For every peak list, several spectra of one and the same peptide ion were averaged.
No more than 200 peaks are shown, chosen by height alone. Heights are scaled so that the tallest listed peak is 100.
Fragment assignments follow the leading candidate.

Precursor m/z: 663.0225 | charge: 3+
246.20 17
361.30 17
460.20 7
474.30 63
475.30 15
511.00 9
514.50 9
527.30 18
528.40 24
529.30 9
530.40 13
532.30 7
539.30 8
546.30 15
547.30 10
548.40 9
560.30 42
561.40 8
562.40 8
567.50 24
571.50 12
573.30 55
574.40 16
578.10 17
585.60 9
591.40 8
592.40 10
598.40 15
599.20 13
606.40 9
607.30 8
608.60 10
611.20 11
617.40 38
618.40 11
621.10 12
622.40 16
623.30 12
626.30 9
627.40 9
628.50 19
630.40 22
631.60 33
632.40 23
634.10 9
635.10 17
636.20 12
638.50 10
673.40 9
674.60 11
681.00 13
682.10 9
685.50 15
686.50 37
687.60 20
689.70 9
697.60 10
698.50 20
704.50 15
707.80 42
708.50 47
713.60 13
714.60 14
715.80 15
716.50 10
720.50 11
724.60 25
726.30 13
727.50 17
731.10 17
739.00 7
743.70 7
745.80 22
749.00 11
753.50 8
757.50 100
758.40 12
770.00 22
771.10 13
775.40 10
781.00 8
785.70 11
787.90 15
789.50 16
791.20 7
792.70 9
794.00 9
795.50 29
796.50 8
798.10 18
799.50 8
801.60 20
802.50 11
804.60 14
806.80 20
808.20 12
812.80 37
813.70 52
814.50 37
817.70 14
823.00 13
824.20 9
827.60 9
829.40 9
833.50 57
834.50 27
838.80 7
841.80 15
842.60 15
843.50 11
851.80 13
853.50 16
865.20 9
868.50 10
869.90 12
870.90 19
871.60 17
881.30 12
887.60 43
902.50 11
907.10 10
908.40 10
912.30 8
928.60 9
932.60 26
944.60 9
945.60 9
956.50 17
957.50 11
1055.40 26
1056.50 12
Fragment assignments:
| m/z | ion |
|---|---|
| 246.20 | y2 +AR |
| 361.30 | y3 +D |
| 474.30 | y4 +I |
| 686.50 | y6 +LV |
| 833.50 | y7 +M(ox) |
| 932.60 | y8 +V |
| 731.10 | y13++ |
| 823.00 | y15++ +AI |
| 527.30 | b5 |
| 956.50 | b9 |
| 528.40 | b10++ +V |
| 707.80 | b13++ +VM(ox)L |
| 757.50 | b14++ +V |
| 871.60 | b16++ +ID |
| 907.10 | b17++ +A |
| 753.50 | b7-H2O |
| 573.30 | y5 or y10++ |
| 475.30 | y4 13C |
| 687.60 | y6 13C |
| 834.50 | y7 13C |
| 957.50 | b9 13C |
Leading candidate: TLQAIEDANVVM(ox)LVIDAR (99%)
Modifications: oxidation on M12 | Molecular formula: C85H147N23O29S | Share of listed intensity explained: 28% | Protein match: GTPase Der (der, P0A6P5) | Residues: 278-295

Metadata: Organism: Escherichia coli. Fragmented by CID. MS2 resolution: low (0.5 m/z tolerance).